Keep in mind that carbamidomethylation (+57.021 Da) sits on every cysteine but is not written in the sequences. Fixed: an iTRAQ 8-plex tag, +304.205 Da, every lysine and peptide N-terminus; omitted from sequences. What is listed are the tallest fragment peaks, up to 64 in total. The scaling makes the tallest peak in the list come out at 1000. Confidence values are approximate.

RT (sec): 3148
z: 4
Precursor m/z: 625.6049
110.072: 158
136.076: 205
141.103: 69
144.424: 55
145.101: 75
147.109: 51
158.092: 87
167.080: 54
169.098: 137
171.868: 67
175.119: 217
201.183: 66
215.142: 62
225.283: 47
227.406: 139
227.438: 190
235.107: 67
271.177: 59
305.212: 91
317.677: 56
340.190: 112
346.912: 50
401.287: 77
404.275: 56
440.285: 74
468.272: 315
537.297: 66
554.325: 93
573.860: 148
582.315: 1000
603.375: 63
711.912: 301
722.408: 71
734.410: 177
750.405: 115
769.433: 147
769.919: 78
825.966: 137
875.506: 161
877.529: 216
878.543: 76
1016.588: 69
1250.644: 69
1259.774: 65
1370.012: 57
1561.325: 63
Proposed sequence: YNPAVIDFEIRPIHEILR (prob. 99%)
Mods: only the fixed ones; Calculated monoisotopic mass: 2498.3952 Da; Bond coverage: 10 of 17
What each peak is: [(110.072, "imm(H)"), (136.076, "imm(Y)"), (141.103, "internal PA-CO"), (158.092, "y1-NH3"), (169.098, "internal PA"), (175.119, "y1"), (271.177, "y2-NH3"), (305.212, "cleaved tag"), (401.287, "y3"), (440.285, "a1"), (468.272, "b1"), (554.325, "a2"), (573.860, "y9^2"), (582.315, "b2"), (711.912, "y11^2"), (750.405, "b4"), (769.433, "y12^2"), (825.966, "y13^2"), (875.506, "y14^2"), (877.529, "y7"), (1016.588, "y17^2")]

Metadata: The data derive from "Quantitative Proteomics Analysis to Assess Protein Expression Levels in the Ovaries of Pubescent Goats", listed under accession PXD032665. Organism of origin: Capra hircus. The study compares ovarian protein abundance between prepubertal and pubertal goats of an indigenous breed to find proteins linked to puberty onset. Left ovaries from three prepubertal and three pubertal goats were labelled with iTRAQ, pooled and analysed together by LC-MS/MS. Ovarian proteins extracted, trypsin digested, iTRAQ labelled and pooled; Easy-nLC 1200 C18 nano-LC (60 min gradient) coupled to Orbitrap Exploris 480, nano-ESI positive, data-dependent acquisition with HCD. Sample conditions: strain: Anhui white goat; material: ovary; itraq mix: prepubertal and pubertal ovaries. The peptides come from proteins digested with trypsin.